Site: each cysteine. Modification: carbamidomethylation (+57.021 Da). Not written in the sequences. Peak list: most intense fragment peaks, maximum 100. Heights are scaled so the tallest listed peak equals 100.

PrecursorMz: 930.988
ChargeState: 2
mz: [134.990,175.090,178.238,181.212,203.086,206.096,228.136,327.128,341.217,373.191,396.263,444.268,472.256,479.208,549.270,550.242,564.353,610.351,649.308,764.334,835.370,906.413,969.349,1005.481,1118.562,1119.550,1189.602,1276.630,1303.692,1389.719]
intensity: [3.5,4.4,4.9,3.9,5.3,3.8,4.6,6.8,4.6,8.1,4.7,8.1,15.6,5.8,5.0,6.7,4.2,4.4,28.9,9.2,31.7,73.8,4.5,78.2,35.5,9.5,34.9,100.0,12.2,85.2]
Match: AMLGVLSALVAADVAGCSR
Chance of being right: 0.99
Formula: C78H137N23O25S2
Calculated mass: 1859.9597 Da
Intensity explained: 88%
Bonds covered: 13 of 18
Protein: Cullin-associated NEDD8-dissociated protein 1 (LOC113496611, A0A7E5VTL8)
Location: 769-787
Species: Trichoplusia ni
Stretches of unproven order: A1-M2, L3-G4, G16-R19
Identified fragments: y13 (1276.630) | y14 (1389.719) | y10 (1005.481) | y9 (906.413) | y11 (1118.562) | y12 (1189.602) | y8 (835.370) | y6 (649.308) | b5 (472.256) | y7 (764.334) | b4 (373.191) | a5 (444.268) | y5 (550.242) | y4 (479.208) | b2 (203.086) | int. VAG (228.136) | a2 (175.090)

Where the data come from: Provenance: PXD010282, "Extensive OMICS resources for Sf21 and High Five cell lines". The study's record names Spodoptera frugiperda and Trichoplusia ni. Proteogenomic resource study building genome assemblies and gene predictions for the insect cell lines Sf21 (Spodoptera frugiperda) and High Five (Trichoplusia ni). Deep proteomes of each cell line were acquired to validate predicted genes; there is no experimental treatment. Sample conditions: strain: High Five; material: cells; extract: tryptic peptides, high pH reversed-phase prefractionated; method: MaxQuant Andromeda peak list, HCD FTMS. Protein cleavage by trypsin. Fragments with a clear isotope pattern were recalculated as singly charged ions.